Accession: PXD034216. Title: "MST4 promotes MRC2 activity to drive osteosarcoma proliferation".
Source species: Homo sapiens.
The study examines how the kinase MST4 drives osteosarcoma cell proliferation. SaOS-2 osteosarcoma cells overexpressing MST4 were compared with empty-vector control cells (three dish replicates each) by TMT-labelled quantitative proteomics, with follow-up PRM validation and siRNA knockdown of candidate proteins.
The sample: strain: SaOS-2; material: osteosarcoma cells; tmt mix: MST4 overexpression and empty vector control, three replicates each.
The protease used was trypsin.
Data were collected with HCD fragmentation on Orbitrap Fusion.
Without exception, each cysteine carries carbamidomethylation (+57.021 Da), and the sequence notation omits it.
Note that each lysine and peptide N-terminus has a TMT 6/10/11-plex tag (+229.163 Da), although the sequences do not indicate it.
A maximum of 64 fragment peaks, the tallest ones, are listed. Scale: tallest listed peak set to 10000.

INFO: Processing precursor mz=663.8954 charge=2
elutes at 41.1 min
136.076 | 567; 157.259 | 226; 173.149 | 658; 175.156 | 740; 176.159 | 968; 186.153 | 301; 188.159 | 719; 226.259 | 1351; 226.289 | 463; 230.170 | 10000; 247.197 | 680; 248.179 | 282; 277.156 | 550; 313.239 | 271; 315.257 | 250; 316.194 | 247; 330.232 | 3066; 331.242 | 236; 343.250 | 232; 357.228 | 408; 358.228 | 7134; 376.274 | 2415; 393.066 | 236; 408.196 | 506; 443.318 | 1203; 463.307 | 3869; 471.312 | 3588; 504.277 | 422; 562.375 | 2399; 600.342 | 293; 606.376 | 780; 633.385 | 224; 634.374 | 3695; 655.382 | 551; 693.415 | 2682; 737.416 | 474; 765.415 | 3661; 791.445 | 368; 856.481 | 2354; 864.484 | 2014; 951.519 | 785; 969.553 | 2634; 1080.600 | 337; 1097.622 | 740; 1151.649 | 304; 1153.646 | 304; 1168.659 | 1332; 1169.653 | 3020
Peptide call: QLYMVSK, 0.99
Modifications: only the fixed ones
Formula: C55[13C]8H105N11[15N]2O15S
Calculated monoisotopic mass: 1325.7783 Da
Precursor mass error: -1.5 ppm
Share of listed intensity explained: 78%
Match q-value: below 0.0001
Protein match: RNA cytosine C(5)-methyltransferase NSUN2 (NSUN2, Q08J23)
Precursor neutral mass: 1325.776 Da
Stretches of unproven order: none
Assignments: 136.076 Y immonium; 230.170 tag ion; 277.156 internal LY; 330.232 a_1+; 358.228 b_1+; 376.274 y_1+; 408.196 internal LYM; 443.318 a_2+; 463.307 y_2+; 471.312 b_2+; 562.375 y_3+; 606.376 a_3+; 634.374 b_3+; 655.382 parent-NH3++; 693.415 y_4+; 737.416 a_4+; 765.415 b_4+; 856.481 y_5+; 864.484 b_5+; 951.519 b_6+; 969.553 y_6+